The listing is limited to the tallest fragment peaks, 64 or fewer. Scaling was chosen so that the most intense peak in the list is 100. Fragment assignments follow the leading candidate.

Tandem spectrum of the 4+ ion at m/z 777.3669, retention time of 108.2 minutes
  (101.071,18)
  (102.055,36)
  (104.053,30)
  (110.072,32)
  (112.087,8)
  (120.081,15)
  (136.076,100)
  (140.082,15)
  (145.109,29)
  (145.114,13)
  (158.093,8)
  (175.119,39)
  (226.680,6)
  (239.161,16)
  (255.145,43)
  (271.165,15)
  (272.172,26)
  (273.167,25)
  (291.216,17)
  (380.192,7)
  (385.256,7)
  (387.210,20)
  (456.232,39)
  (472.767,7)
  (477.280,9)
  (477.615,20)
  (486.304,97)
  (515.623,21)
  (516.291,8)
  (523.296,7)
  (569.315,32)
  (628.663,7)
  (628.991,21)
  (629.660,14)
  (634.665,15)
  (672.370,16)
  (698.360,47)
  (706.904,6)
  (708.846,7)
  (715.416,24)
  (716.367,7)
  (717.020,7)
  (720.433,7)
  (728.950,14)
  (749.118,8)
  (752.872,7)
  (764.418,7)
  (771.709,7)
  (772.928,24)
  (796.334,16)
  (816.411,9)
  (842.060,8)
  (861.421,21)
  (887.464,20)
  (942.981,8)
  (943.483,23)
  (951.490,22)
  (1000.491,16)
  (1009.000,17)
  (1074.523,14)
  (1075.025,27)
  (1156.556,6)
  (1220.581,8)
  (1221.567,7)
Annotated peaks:
| m/z | ion |
|---|---|
| 175.119 | y1 +R |
| 272.172 | y2 +P |
| 385.256 | y3 +L |
| 486.304 | y4 +T |
| 672.370 | y6 +AD |
| 715.416 | y11 2+ |
| 477.280 | y11 3+ |
| 772.928 | y12 2+ +D |
| 515.623 | y12 3+ |
| 887.464 | y14 2+ +ND |
| 951.490 | y15 2+ +Q |
| 634.665 | y15 3+ |
| 1009.000 | y16 2+ +D |
| 1074.523 | y17 2+ +M |
| 1220.581 | y19 2+ +EY |
| 273.167 | b1 +[iTRAQ4plex]-Q |
| 387.210 | b2 +N |
| 796.334 | b5 +S[Phospho]LE |
| 158.093 | y1-NH3 |
| 255.145 | y2-NH3 |
| 706.904 | y11-NH3 2+ |
| 764.418 | y12-NH3 2+ |
| 942.981 | y15-NH3 2+ |
| 1000.491 | y16-NH3 2+ |
| 456.232 | b3-H3PO4 |
| 569.315 | b4-H3PO4 |
| 698.360 | b5-H3PO4 |
| 861.421 | b6-H3PO4 |
| 752.872 | precursor-H3PO4 4+ |
| 101.071 | imm. Q |
| 102.055 | imm. E |
| 104.053 | imm. M |
| 112.087 | imm. R-NH3 |
| 136.076 | imm. Y |
| 145.109 | intact tag |
| 1075.025 | y17 2+ M+1 |
Suggested sequence: [iTRAQ4plex]-QNS[Phospho]LEYMDQNDDRLK[iTRAQ4plex]SEADTLPR
Probability: 99%
Other possibilities: -
Mods: an iTRAQ 4-plex tag on the N-terminus, phosphorylation on S3 and an iTRAQ 4-plex tag on K15
Formula: C120[13C]6H205N36[15N]2O49PS
Calculated mass: 3105.4318 Da
Error: +2.2 ppm
Explained intensity: 73%
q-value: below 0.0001
Taxon: Mus musculus
Precursor neutral mass: 3105.438 Da
Order not shown by the fragments: S3-L4, N10-D11, R13-E17, A18-D19

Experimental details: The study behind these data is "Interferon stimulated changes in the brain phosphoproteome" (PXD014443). organism=Mus musculus. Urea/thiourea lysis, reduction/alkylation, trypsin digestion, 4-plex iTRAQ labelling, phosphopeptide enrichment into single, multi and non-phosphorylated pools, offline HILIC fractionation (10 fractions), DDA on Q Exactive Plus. Experimental condition: material: primary astrocytes; extract: singly phosphorylated peptides; fraction: 2. Digested with trypsin.